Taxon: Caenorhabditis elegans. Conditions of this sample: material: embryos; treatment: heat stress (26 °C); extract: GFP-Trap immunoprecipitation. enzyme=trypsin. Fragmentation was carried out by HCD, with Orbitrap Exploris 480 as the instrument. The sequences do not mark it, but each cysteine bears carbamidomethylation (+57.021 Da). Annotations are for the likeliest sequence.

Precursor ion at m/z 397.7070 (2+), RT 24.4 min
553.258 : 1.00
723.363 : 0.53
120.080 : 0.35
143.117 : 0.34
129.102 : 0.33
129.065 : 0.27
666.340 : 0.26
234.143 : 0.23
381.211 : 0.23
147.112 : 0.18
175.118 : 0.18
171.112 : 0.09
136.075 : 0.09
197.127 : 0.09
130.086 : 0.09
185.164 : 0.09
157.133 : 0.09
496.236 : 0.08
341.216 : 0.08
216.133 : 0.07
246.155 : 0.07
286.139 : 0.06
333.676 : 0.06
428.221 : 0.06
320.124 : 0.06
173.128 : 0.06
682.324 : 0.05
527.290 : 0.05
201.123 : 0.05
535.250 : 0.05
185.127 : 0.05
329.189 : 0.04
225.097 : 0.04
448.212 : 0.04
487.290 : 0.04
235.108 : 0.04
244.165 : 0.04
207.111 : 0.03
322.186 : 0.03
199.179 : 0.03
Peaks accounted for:
mz,ion
147.112,y1 +K
234.143,y2 +S
381.211,y3 +F
496.236,y4 +D
553.258,y5 +G
666.340,y6 +L
333.676,y6^2+
723.363,y7 +G
129.065,b2 +AG
129.102,y1-18
130.086,y1-17
216.133,y2-18
535.250,y5-18
143.117,internal GL-28
171.112,internal GL
207.111,internal FS-28
235.108,internal FS
286.139,internal LGD
320.124,internal GDF
120.080,imm(F)
Call: AGLGDFSK
Estimated probability: 99%
Could also be: none in contention
Monoisotopic mass: 793.3970 Da
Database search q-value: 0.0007
Protein match: Peptidyl-prolyl cis-trans isomerase 4 (cyn-4, P52012)
Precursor neutral mass: 793.399 Da